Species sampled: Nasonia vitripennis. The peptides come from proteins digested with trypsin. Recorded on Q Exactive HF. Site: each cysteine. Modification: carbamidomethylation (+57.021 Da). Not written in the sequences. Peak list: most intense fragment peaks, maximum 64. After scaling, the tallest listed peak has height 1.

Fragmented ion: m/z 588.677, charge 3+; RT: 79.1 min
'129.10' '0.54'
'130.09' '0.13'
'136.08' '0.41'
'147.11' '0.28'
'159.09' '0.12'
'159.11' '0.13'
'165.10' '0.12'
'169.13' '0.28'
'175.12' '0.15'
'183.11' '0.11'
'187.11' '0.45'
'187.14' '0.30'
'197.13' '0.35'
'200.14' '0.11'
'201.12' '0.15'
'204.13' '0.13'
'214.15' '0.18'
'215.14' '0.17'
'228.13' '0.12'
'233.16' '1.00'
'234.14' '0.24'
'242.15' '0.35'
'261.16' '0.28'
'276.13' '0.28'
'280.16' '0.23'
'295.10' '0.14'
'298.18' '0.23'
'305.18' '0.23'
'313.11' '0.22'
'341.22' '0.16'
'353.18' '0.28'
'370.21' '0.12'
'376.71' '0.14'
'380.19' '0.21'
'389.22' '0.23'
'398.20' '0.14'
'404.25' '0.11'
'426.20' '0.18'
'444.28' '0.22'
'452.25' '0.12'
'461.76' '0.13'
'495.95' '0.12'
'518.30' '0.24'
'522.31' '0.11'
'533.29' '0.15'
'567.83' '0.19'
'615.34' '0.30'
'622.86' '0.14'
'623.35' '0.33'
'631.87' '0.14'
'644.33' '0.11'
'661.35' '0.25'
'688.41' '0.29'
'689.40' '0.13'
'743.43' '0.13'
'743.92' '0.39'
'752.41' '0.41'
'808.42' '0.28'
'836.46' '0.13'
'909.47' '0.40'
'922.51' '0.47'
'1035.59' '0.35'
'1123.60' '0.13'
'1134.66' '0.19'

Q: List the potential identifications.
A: LFQLQVLGLHGNPLSK (confidence 99%)

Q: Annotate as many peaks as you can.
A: y1 (147.11), y2 (234.14), y4 (444.28), y6 (615.34), y7 (752.41), y7(2+) (376.71), y9 (922.51), y9(2+) (461.76), y10 (1035.59), y10(2+) (518.30), y11 (1134.66), y11(2+) (567.83), y12(2+) (631.87), y13(2+) (688.41), b2 (261.16), b3 (389.22), y1-18 (129.10), y1-17 (130.09), y12-18(2+) (622.86), y12-17(2+) (623.35), y14-18(2+) (743.43), y14-17(2+) (743.92), a2 (233.16), LS-18 internal (183.11), QV-28 internal (200.14), LS internal (201.12), QL-28 internal (214.15), QV internal (228.13), QL internal (242.15), FQ internal (276.13), PLS-18 internal (280.16), PLS internal (298.18), LQV internal (341.22), QLQ internal (370.21)

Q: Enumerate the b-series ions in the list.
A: b2 and b3.